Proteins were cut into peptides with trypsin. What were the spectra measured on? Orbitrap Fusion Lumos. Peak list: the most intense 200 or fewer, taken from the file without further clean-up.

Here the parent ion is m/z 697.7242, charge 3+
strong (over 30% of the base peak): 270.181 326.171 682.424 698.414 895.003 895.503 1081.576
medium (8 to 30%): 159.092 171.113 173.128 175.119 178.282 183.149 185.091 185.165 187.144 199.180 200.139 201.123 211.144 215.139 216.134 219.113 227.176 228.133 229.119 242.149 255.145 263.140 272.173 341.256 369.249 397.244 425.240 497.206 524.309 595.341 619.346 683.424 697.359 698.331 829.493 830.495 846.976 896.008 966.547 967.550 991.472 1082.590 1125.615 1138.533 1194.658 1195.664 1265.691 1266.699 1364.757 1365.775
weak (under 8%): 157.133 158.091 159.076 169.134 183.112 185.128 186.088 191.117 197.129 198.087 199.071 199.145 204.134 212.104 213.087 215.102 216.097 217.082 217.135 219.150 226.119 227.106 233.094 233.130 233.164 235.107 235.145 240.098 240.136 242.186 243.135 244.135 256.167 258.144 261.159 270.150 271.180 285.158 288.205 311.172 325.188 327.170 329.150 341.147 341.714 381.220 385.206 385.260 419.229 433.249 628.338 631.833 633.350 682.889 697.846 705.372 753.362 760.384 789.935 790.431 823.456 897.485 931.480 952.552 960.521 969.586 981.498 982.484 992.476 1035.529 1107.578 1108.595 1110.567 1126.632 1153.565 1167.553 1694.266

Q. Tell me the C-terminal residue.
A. Arginine [R].

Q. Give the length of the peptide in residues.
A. It contains 19 residues.

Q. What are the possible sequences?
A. {"SSKPLDVVAIDHFPSLLPR": "confident"}

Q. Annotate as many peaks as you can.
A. y1-NH3 at 158.091, y1 at 175.119, y2-NH3 at 255.145, internal-VVA at 270.181, y2 at 272.173, b3-H2O at 285.158, internal-PLD at 326.171, y6 2+ at 341.714, internal-DVVA at 385.206, y3 at 385.260, internal-PLDV at 425.240, internal-PLDVV at 524.309, internal-PLDVVA at 595.341, b6 at 628.338, b12 2+ at 631.833, y11 2+ at 633.350, y6 at 682.424, y12 2+ at 682.889, y6 isotope at 683.424, b13 2+ at 705.372, y14 2+ at 789.935, y14 2+ isotope at 790.431, y7 at 829.493, y7 isotope at 830.495, y16 2+ at 895.003, y16 2+ isotope at 895.503, y16 2+ 2nd isotope at 896.008, y8 at 966.547, y8 isotope at 967.550, y9 at 1081.576, b11-NH3 at 1108.595, b11 at 1125.615, y10 at 1194.658, y10 isotope at 1195.664, y11 at 1265.691, y11 isotope at 1266.699, y12 at 1364.757

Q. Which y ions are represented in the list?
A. y1, y2, y3, y6, y7, y8, y9, y10, y11, y12, y14 and y16.

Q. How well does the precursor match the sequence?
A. Theoretical m/z 697.7248; mass error -0.8 ppm.

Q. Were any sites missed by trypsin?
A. None present.